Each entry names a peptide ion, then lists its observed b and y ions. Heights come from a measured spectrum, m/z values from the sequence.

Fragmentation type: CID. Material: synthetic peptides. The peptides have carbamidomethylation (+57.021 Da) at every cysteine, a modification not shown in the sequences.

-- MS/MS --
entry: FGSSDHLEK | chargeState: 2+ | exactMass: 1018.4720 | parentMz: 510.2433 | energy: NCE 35
#peak_mz;int;Ion
147.11;5.0;y1
205.10;37.0;b2
276.16;19.0;y2
292.13;16.0;b3
316.13;2.0;b6^2
364.68;4.0;y6^2
379.16;1.0;b4
389.24;25.0;y3
408.20;96.0;y7^2
437.19;98.0;b8^2
494.19;24.0;b5
526.30;43.0;y4
631.25;22.0;b6
641.33;30.0;y5
728.36;66.0;y6
744.33;47.0;b7
815.39;100.0;y7
872.41;65.0;y8
873.37;93.0;b8

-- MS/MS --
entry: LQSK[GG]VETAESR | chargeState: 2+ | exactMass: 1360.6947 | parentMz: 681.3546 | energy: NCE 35
#peak_mz;int;Ion
242.15;19.0;b2
262.15;28.0;y2
329.18;5.0;b3
391.19;19.0;y3
462.23;22.0;y4
517.27;6.0;y8^2
560.78;93.0;y9^2
563.28;51.0;y5
571.32;13.0;b4
594.30;1.0;b10^2
624.81;66.0;y10^2
670.39;21.0;b5
692.32;81.0;y6
791.39;92.0;y7
799.43;17.0;b6
900.48;8.0;b7
971.52;11.0;b8
1033.53;24.0;y8
1100.56;16.0;b9
1120.56;100.0;y9
1187.59;4.0;b10

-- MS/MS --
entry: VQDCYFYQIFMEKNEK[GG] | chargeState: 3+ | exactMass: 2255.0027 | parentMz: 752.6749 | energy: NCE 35
#peak_mz;int;Ion
228.13;3.0;b2
343.16;3.0;b3
390.20;4.0;y2
446.71;2.0;y6^2
503.19;2.0;b4
520.25;7.0;y7^2
576.79;2.0;y8^2
632.34;11.0;y4
640.82;2.0;y9^2
666.26;2.0;b5
722.35;8.0;y10^2
761.38;7.0;y5
795.88;7.0;y11^2
813.32;6.0;b6
876.89;1.0;b13^2
877.42;9.0;y12^2
892.42;11.0;y6
957.43;13.0;y13^2
976.39;2.0;b7
1014.95;100.0;y14^2
1039.49;15.0;y7
1104.45;6.0;b8
1152.57;4.0;y8
1217.53;4.0;b9
1280.63;1.0;y9
1443.69;1.0;y10